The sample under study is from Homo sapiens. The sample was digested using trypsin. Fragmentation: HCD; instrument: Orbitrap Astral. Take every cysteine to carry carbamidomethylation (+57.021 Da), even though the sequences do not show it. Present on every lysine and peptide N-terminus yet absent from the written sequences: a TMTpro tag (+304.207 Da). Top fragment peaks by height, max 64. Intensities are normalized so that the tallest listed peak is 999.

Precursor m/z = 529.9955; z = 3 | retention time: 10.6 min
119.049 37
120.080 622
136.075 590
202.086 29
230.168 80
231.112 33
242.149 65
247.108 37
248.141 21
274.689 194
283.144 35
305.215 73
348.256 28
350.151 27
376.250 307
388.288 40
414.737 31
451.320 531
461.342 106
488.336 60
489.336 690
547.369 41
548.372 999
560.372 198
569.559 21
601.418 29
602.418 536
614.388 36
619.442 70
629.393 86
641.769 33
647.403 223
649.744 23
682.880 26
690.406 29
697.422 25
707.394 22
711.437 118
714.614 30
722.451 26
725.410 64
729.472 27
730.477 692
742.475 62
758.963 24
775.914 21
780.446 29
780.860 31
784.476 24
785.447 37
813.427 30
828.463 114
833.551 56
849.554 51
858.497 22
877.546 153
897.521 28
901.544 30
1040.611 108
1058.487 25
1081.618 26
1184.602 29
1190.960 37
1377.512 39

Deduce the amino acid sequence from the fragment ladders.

The precursor's neutral mass is 1586.965 Da, given m/z 529.9955 and charge 3+.

In the y series, reading runs from the C-terminus and begins at water plus a proton (19.018):
y1 451.320: +432.302 = K(+304.21)
y2 548.372: +97.052 = P
y3 711.437: +163.065 = Y
y4 858.497: +147.060 = F
Remaining mass between the last y ion and MH+: 729.47 = a stretch of undetermined residues

From the N-terminus, the b series, with one proton (1.007) as its origin:
b1 376.250: +375.243 = A with the terminal +304.21
b2 489.336: +113.086 = L/I
b3 602.418: +113.082 = L/I
b4 730.477: +128.059 = Q
b5 877.546: +147.069 = F
b6 1040.611: +163.065 = Y
Remaining mass between the last b ion and MH+ - H2O: 529.35 = a gap, perhaps K(+304.21) + P

Calculated mass 1586.968 Da; matched peptide AILQFYPK. The masses do not tell L from I, so that choice is not read from the ladders.

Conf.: secure
Peak annotations: {"120.080": "imm(F)", "136.075": "imm(Y)", "242.149": "LQ internal", "274.689": "y2^2", "305.215": "cleaved tag", "348.256": "a1", "376.250": "b1", "451.320": "y1", "461.342": "a2", "489.336": "b2", "548.372": "y2", "602.418": "b3", "711.437": "y3", "730.477": "b4", "849.554": "a5", "858.497": "y4", "877.546": "b5", "1040.611": "b6"}